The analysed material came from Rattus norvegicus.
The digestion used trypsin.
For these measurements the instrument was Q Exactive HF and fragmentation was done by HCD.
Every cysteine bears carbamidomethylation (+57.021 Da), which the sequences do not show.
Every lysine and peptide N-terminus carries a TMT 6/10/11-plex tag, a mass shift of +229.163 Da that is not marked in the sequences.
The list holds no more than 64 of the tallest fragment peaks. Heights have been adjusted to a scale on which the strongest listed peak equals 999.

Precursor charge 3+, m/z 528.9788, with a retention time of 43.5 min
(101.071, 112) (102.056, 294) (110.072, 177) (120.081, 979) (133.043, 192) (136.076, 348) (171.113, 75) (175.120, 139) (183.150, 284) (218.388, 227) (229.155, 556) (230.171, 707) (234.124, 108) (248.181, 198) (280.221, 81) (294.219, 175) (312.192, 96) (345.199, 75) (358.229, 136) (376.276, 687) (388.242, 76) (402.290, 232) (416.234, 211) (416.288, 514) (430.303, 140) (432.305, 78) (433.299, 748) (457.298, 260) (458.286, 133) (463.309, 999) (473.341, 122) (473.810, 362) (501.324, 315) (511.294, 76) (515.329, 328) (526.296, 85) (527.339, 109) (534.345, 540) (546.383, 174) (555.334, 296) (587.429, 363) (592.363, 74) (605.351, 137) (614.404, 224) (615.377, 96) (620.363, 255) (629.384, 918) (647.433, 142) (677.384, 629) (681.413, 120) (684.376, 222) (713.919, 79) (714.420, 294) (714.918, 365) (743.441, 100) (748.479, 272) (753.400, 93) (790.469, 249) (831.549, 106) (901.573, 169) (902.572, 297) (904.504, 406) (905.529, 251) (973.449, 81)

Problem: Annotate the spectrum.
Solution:
mz,ion
376.276,y1+
463.309,y2+
534.345,y3+
681.413,y4+
358.229,b1+
457.298,b2+
620.363,b3+
677.384,b4+
790.469,b5+
904.504,b6+
605.351,y9-H2O++
592.363,a3+
101.071,immonium Q
120.081,immonium F
136.076,immonium Y
230.171,tag ion

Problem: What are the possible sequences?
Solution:
1. QVYGLNFASK - firm, 99%

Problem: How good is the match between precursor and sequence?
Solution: We calculate m/z 528.9765, so the error is +4.3 ppm.

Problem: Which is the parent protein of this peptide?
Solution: Ena/VASP-like protein (Evl, O08719), residues 92 to 101 (shared; other genes: 1).

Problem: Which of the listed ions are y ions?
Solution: y1, y2, y3 and y4.

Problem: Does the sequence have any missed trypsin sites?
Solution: None.